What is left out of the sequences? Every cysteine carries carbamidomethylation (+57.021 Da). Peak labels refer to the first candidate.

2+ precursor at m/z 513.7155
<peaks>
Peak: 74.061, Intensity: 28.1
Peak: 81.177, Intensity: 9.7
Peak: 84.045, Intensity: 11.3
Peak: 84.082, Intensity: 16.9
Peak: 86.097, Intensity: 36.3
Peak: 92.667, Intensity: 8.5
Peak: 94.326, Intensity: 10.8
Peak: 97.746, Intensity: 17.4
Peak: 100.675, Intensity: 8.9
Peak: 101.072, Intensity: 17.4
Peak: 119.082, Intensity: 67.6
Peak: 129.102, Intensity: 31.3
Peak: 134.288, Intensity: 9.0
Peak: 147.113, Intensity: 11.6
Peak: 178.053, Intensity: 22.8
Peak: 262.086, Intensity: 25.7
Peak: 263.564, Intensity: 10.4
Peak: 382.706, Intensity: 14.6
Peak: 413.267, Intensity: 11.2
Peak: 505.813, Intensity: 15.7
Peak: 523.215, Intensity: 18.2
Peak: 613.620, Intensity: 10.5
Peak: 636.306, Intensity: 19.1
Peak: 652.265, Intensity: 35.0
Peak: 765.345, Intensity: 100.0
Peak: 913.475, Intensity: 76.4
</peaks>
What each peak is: y1 (147.113), y4 (523.215), y5 (652.265), y6 (765.345), b2 (262.086), y1-H2O (129.102), a1 (74.061), imm. E-H2O (84.045), imm. K-NH3 (84.082), imm. L/I (86.097)
Ranked matches:
* TCLECSEK (confidence 0.99)
Mods: only the fixed ones
Chemical formula: C39H67N11O17S2
Monoisotopic mass: 1025.4158 Da
Precursor mass error: +0.6 ppm
Explained intensity: 49%

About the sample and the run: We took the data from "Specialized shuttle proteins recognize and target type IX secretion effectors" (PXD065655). The specimen is from Flavobacterium johnsoniae. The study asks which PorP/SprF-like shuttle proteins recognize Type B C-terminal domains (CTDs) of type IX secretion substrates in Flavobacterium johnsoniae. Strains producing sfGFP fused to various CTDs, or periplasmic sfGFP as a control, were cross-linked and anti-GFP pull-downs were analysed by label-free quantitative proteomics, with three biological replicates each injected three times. The sample: strain: CJ1827 (streptomycin-resistant derivative of ATCC 17061); material: cell lysate; medium: Casitone Yeast Extract (CYE); extract: anti-GFP co-immunoprecipitation after DSSO cross-linking. Protein cleavage by trypsin. The measurements were made on Q Exactive Plus. These are deconvoluted peaks, so an ion of higher charge, the precursor included, can appear at its 1+ m/z.